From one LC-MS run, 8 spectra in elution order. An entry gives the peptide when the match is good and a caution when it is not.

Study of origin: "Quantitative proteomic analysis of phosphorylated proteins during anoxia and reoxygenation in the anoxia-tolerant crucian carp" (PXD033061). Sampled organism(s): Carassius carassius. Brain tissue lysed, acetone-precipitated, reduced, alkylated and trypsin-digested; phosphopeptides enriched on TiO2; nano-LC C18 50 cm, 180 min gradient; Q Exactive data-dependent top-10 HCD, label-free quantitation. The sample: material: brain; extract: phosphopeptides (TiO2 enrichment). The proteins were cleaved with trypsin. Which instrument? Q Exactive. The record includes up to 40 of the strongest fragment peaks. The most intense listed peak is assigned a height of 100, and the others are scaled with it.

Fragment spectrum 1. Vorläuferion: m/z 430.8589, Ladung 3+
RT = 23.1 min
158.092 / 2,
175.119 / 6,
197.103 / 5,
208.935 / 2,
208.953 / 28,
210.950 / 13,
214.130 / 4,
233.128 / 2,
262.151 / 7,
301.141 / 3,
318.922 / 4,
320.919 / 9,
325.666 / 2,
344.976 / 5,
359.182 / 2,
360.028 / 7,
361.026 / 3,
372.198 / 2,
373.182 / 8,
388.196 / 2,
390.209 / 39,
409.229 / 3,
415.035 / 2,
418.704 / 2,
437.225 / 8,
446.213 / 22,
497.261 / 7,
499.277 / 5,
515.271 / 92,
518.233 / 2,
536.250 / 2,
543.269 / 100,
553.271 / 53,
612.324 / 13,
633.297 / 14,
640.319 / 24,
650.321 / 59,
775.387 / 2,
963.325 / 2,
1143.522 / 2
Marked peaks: y_1-NH3 158.092, y_1 175.119, b_2-NH3 197.103, b_2 214.130, y_2 262.151, y_5^2+ 325.666, b_3-H2O 359.182, y_3-H2O 372.198, y_3-NH3 373.182, y_3 390.209, b_4-H3PO4 446.213, y_4-NH3 536.250, b_5-H3PO4 543.269, y_4 553.271, y_5-NH3 633.297, b_6-H3PO4 640.319, y_5 650.321
Match: GRYS[Phospho]PPYQSR
Conf.: 0.99
Formula: C53H80N17O19P
Monoisotopic mass: 1289.5554 Da
Observed mass: 1289.555 Da

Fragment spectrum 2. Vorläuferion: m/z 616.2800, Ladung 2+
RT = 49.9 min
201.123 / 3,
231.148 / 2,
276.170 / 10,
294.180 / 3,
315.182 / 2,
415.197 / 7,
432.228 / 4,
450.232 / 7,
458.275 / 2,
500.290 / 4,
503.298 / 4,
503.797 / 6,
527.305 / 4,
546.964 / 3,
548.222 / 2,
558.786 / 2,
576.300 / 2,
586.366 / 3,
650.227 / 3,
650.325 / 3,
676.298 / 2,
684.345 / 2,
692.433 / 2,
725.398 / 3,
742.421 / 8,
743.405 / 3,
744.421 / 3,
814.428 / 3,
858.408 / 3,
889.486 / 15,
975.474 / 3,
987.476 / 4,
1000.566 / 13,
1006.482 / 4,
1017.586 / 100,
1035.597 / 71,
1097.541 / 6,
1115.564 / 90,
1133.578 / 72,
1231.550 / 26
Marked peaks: b_2 276.170, y_2 294.180, y_4-H3PO4 450.232, b_4-H3PO4 458.275, b_5-H3PO4 586.366, y_5 676.298, b_5 684.345, y_7-H3PO4 858.408, b_8-H3PO4 987.476, prec 1231.550
Match: KFS[Phospho]LKS[Phospho]SFK
Conf.: 0.50
Alternatives: KFS[Phospho]LKSS[Phospho]FK, probability 0.40
Observed mass: 1230.545 Da

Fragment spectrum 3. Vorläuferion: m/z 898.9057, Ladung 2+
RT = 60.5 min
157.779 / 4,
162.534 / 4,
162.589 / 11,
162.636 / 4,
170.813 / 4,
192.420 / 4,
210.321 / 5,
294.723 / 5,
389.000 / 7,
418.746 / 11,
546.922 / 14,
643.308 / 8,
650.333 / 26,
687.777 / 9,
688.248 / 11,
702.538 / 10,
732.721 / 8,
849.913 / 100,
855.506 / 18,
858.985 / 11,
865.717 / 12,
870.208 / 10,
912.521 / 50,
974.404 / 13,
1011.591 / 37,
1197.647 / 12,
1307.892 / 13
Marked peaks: b_7-H3PO4 688.248, prec-H3PO4^2+ 849.913, y_8 855.506, y_9 912.521, y_10 1011.591, y_12 1197.647
Match: [Acetyl]-S[Phospho]DSSTADVGPVEAGVRK
Conf.: 0.55
Alternatives: [Acetyl]-SDSS[Phospho]TADVGPVEAGVRK, probability 0.15; [Acetyl]-SDS[Phospho]STADVGPVEAGVRK, probability 0.10; [Acetyl]-SDSST[Phospho]ADVGPVEAGVRK, probability 0.10
Observed mass: 1795.797 Da

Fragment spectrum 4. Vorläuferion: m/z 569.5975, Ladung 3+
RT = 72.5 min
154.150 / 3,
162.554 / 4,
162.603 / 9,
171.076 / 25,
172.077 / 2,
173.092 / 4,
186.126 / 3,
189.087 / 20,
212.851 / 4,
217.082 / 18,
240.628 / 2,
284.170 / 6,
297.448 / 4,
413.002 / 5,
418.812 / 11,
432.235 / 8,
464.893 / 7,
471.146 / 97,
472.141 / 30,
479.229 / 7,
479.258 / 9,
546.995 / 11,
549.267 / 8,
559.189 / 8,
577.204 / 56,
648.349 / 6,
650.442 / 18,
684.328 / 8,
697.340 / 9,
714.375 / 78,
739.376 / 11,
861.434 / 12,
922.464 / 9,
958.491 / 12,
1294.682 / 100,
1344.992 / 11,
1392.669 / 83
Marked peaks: b_2 173.092, y_2 284.170, y_6-NH3 697.340, y_6 714.375, y_7 861.434, y_8 958.491
Match: TAPS[Phospho]PTNPFSTELHK
Conf.: 0.80
Alternatives: TAPSPT[Phospho]NPFSTELHK, probability 0.05
Observed mass: 1705.771 Da

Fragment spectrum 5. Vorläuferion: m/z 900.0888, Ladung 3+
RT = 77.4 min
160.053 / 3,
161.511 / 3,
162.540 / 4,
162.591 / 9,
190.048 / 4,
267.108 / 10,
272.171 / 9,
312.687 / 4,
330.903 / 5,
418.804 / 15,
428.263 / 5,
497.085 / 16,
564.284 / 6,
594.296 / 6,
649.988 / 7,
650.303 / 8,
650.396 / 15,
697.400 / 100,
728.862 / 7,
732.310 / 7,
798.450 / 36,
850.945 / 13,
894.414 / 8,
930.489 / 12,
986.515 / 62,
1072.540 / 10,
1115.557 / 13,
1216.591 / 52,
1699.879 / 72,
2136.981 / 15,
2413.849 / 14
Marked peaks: int EH 267.108, y_2 272.171, y_4 428.263, b_10-H3PO4^2+ 564.284, y_7 697.400, y_15-NH3^2+ 728.862, y_8 798.450, prec-NH3^3+ 894.414, y_10 986.515, y_11 1115.557, y_12 1216.591
Match: NTSFS[Phospho]EHKLTTGVTEGMTPTAGVPR
Conf.: 0.25
Alternatives: NTS[Phospho]FSEHKLTTGVTEGMTPTAGVPR, probability 0.25; NT[Phospho]SFSEHKLTTGVTEGMTPTAGVPR, probability 0.20; NTSFSEHKLT[Phospho]TGVTEGMTPTAGVPR, probability 0.10
Observed mass: 2697.245 Da

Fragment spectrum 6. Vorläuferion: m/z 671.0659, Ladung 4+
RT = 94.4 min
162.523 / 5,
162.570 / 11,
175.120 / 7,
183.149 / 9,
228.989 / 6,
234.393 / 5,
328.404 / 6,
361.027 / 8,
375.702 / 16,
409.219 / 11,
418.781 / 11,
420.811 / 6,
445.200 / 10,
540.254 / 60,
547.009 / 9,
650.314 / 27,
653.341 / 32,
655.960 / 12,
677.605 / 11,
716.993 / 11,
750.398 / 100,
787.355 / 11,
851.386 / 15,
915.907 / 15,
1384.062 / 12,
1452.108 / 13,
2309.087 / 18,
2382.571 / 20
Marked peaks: y_1 175.120, y_6^2+ 375.702, y_3 409.219, b_5 445.200, y_4 540.254, y_5 653.341, y_6 750.398, b_14^2+ 787.355, b_15^2+ 851.386, b_16^2+ 915.907
Match: SGAQTPKS[Phospho]PPEHYLQETPLMFSR
Conf.: 0.70
Alternatives: SGAQTPKSPPEHY[Phospho]LQETPLMFSR, probability 0.10; SGAQT[Phospho]PKSPPEHYLQETPLMFSR, probability 0.05
Observed mass: 2680.234 Da

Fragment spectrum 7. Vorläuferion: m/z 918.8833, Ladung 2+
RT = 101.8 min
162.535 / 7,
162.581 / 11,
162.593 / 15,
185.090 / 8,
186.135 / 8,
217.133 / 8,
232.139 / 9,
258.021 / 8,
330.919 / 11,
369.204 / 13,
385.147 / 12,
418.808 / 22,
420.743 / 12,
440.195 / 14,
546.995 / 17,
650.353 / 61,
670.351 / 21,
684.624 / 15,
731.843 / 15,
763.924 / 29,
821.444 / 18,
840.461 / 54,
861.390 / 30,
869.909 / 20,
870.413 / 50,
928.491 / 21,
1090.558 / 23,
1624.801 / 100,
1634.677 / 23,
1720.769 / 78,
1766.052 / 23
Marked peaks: y_2 232.139, y_3 369.204, y_8^2+ 420.743, y_6 670.351, y_14-H3PO4^2+ 731.843, y_8 840.461, prec-H3PO4^2+ 869.909, y_10 1090.558
Match: EFGS[Phospho]MDYSGLSLTHGR
Conf.: 0.90
Formula: C75H114N21O29PS
Monoisotopic mass: 1835.7550 Da
Observed mass: 1835.752 Da

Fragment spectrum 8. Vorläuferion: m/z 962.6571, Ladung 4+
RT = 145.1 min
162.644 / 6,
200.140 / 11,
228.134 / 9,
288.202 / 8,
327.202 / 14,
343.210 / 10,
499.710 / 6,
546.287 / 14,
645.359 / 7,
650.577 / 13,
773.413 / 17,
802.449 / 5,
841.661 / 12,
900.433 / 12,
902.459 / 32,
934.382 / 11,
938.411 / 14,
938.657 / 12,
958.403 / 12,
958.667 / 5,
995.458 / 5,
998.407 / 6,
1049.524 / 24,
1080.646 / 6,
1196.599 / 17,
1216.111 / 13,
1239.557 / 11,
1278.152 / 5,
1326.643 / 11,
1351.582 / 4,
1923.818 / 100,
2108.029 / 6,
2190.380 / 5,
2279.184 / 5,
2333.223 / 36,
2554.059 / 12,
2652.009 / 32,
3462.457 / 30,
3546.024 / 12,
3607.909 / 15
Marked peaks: y_2 288.202, y_4 546.287, y_5 645.359, y_6 773.413, b_21^3+ 841.661, y_7 902.459, prec-NH3^4+ 958.403, y_8 1049.524, y_9 1196.599, y_19^2+ 1239.557, b_22 2652.009
Match: S[Phospho]AKDSDDDEEVVHVDRDHFMDEFFEQVEEIR
Conf.: 0.50
Alternatives: SAKDS[Phospho]DDDEEVVHVDRDHFMDEFFEQVEEIR, probability 0.40
Observed mass: 3846.599 Da